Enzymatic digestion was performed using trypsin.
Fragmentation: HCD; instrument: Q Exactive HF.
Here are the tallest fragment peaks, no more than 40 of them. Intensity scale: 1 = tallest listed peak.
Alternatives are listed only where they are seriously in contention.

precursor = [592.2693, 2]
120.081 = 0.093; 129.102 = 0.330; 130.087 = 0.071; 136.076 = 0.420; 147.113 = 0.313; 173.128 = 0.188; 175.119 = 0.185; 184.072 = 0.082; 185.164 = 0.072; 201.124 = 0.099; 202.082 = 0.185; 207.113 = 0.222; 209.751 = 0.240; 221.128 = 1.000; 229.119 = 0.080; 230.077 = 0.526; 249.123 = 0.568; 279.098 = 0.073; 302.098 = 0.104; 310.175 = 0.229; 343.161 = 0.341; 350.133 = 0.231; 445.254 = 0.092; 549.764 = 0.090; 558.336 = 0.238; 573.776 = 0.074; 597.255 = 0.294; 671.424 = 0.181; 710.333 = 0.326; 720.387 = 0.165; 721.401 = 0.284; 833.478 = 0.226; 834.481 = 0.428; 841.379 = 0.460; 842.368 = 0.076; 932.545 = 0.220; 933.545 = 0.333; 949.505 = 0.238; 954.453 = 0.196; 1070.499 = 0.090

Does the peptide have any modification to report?
No modification to report.

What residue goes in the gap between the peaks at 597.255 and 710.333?
Observed 113.078, residue mass 113.084, matched to leucine or isoleucine (L/I).

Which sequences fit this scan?
#1 NDIMLGDDYK (confidence 99%)

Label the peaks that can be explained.
147.113 [y1+], 310.175 [y2+], 597.255 [y5+], 710.333 [y6+], 841.379 [y7+], 954.453 [y8+], 230.077 [b2+], 343.161 [b3+], 129.102 [y1-H2O+], 130.087 [y1-NH3+], 202.082 [a2+], 136.076 [Imm-Y]

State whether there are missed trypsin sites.
No missed sites.